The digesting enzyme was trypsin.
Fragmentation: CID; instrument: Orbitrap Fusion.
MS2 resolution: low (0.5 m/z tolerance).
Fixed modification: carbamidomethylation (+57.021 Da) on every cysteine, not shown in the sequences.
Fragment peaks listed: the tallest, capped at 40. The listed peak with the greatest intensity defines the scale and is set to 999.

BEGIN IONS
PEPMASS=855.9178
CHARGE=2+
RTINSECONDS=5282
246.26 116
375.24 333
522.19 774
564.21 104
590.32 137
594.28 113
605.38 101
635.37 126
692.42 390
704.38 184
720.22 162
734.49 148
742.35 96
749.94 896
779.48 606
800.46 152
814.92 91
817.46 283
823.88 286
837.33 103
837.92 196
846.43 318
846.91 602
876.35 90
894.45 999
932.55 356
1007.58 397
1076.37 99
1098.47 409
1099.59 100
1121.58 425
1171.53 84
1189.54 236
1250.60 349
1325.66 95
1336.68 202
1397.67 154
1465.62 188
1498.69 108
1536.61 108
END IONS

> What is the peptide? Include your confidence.
VITM[+15.9949]ENLDSGLFEAR
Confidence: very strong, 99%

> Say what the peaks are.
246.26 (y2) | 375.24 (y3) | 522.19 (y4) | 590.32 (b5) | 635.37 (y5) | 692.42 (y6) | 704.38 (b6) | 749.94 (y13++) | 779.48 (y7) | 800.46 (b7-NH3) | 817.46 (b7) | 846.91 (prec-H2O++) | 894.45 (y8) | 932.55 (b8) | 1007.58 (y9) | 1121.58 (y10) | 1171.53 (b11-H2O) | 1189.54 (b11) | 1250.60 (y11) | 1336.68 (b12) | 1397.67 (y12) | 1465.62 (b13) | 1498.69 (y13) | 1536.61 (b14)

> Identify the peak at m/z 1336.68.
The peak at m/z 1336.68 is the ion b12, which here means the first 12 residues (VITMENLDSGLF), charge 1+.

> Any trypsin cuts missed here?
Missed sites: 0.

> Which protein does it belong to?
Uncharacterized protein (AB1Y20_022613, A0AB34JHN5), residues 37 to 51.

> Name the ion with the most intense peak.
The ion y8 gives the peak at m/z 894.45; it corresponds to the last 8 residues (DSGLFEAR), charge 1+.